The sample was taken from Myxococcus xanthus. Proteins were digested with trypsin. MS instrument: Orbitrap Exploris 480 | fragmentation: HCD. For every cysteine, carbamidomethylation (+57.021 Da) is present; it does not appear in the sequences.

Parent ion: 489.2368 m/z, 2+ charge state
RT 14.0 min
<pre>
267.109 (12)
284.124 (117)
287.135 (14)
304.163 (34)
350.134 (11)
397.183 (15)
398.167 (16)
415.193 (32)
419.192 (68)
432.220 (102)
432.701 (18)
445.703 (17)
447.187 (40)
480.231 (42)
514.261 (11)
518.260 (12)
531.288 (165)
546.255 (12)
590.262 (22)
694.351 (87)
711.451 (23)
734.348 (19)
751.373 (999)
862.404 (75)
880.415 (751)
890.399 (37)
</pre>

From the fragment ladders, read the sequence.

The 2+ precursor ion, m/z 489.2368, has neutral mass 976.459 Da.

The y ladder begins at 19.018 (water plus a proton) and is read from the C-terminus:
y2 304.163: +285.145 = a gap, perhaps E + R, or V + W
y3 432.220: +128.057 = Q
y4 531.288: +99.068 = V
y5 694.351: +163.063 = Y
y6 751.373: +57.022 = G
y7 880.415: +129.042 = E
Last y ion to MH+: 97.05 = P

b series | from N-terminus | start H+ (1.007):
b? 284.124: +283.117 = a gap, perhaps P + W
b? 447.187: +163.063 = Y
b? 546.255: +99.068 = V
Between the last b ion and the whole peptide (MH+ - H2O): 413.20 = a stretch of undetermined residues

What the steps support is PEGYVQ{285.145}; they leave the rest open.

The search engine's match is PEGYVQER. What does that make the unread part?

285.145 Da is ER, whose residues add up to 285.144.
Peptide mass: 976.461 Da (calculated).

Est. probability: 0.99
Explained peaks: 284.124 b3; 287.135 y2-NH3; 304.163 y2; 350.134 internal-EGY; 415.193 y3-NH3; 419.192 a4; 432.220 y3; 447.187 b4; 480.231 parent-H2O^2; 514.261 y4-NH3; 518.260 a5; 531.288 y4; 546.255 b5; 694.351 y5; 734.348 y6-NH3; 751.373 y6; 862.404 y7-H2O; 880.415 y7